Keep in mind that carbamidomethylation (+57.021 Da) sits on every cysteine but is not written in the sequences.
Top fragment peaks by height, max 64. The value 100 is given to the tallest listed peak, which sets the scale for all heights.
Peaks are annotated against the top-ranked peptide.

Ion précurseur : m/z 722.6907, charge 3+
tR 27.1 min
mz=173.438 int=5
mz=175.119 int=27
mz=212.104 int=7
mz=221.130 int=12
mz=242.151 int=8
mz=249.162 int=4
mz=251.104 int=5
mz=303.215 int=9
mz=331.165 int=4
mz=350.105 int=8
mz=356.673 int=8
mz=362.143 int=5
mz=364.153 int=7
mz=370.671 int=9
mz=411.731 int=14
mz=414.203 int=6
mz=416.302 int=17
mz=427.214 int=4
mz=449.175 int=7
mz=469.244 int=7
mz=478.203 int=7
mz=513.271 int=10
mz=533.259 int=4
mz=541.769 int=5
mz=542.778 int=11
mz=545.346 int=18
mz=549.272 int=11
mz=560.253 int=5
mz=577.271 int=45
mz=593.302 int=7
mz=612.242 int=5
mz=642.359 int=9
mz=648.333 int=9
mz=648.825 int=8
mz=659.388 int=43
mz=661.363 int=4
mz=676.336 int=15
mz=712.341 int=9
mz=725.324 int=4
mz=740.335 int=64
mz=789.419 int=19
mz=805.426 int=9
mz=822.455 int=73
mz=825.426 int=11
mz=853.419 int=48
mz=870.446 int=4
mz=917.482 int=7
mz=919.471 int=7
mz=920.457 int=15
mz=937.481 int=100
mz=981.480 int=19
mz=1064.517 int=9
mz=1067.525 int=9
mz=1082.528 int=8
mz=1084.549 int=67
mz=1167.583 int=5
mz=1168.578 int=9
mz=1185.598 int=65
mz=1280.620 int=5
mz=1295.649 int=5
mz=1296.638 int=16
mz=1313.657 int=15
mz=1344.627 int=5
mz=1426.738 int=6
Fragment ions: y(7) (937.481); y(6) (822.455); y(8) (1084.549); y(9) (1185.598); b(6) (740.335); b(7) (853.419); b(5) (577.271); y(5) (659.388); y(1) (175.119); b(7)-CH4SO (789.419); b(8) (981.480); y(4) (545.346); y(3) (416.302); y(10)-NH3 (1296.638); y(10) (1313.657); y(7)-NH3 (920.457); b(6)-CH4SO (676.336); y(6)++ (411.731); y(8)++ (542.778); a(7) (825.426); a(5) (549.272); b(5)-CH4SO (513.271); a(6) (712.341); y(2) (303.215); b(6)++ (370.671); y(9)-NH3 (1168.578); b(9)-H2O (1064.517); y(5)-NH3 (642.359); y(6)-NH3 (805.426); y(10)-H2O++ (648.333); y(8)-NH3 (1067.525); internal SDM[Oxidation] (350.105); b(9) (1082.528); internal LQ (242.151); y(10)-NH3++ (648.825); y(9)++ (593.302); b(8)-CH4SO (917.482); y(7)-H2O (919.471); internal SDM[Oxidation]V (449.175); y(7)++ (469.244); b(4) (478.203); internal TFD (364.153); b(4)-CH4SO (414.203); y(11) (1426.738); y(9)-H2O (1167.583); internal DM[Oxidation]V (362.143); y(10)-H2O (1295.649); b(11) (1344.627); b(11)-CH4SO (1280.620); b(9)++ (541.769); b(3) (331.165); b(7)++ (427.214); b(9)-NH3++ (533.259)
Call: KSDM[Oxidation]VYLQTFDYNELKR 99%
Modified residues: oxidation on M4; Elemental formula: C96H148N24O31S; Backbone bonds with an ion: 14 of 16; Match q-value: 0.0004; Precursor neutral mass: 2165.050 Da; Residues the ladder does not order: K1-D3

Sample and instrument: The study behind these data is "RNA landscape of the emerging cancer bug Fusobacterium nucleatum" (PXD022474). Organism(s): Fusobacterium nucleatum subsp. nucleatum ATCC 23726. Sample details: strain: ATCC 23726. Enzyme: trypsin. The spectra come from Orbitrap Fusion, and fragmentation was by HCD.